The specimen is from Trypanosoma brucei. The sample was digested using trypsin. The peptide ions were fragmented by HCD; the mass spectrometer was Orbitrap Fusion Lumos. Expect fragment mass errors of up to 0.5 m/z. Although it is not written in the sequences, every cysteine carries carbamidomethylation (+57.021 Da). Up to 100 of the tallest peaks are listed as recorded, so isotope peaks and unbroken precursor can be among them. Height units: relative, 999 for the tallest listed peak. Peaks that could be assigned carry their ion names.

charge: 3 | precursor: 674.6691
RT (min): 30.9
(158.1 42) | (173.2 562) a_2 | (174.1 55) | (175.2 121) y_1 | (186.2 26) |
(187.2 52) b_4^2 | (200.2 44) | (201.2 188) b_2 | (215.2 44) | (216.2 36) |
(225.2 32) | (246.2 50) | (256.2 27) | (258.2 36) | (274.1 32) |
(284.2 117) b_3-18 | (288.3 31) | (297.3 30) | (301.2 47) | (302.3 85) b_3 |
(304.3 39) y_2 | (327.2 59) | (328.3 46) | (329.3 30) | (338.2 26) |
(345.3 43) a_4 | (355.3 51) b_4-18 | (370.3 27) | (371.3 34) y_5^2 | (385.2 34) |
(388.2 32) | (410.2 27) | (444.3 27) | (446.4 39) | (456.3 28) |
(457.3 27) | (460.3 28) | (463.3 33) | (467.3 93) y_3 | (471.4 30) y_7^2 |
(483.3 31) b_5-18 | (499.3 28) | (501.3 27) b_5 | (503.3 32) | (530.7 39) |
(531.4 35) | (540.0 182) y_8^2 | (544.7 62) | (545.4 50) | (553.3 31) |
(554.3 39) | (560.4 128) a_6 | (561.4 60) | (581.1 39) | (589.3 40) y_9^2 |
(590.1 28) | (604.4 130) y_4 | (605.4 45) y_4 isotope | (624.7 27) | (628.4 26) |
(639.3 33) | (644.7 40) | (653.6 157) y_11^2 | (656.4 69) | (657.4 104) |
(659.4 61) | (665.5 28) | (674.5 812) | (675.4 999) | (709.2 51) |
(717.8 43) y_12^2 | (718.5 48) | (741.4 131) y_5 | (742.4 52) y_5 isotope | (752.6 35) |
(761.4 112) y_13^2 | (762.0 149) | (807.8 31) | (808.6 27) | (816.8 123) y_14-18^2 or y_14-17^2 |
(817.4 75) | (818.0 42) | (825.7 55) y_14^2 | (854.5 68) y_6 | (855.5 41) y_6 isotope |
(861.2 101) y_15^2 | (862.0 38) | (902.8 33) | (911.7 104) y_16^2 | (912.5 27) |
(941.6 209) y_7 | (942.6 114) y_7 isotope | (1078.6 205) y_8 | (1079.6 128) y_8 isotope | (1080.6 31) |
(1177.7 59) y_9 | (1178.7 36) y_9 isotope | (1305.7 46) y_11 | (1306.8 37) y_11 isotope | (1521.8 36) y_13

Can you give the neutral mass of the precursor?
Neutral mass = 3 × (m/z − 1.00728) = 2020.985 Da.

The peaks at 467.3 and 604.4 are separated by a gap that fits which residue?
That is a gap of 137.1, so it matches histidine (H) (residue mass 137.1).

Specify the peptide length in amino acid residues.
A total of 18 residues.

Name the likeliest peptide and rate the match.
SLTAQSEGAVHSLHHYER (0.99)

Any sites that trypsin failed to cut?
It has none.

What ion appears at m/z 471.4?
The ion at m/z 471.4 is y_7^2, corresponding to the last 7 residues (SLHHYER), charge 2+.

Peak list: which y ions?
y1, y2, y3, y4, y5, y6, y7, y8, y9, y11, y12, y13, y14, y15 and y16.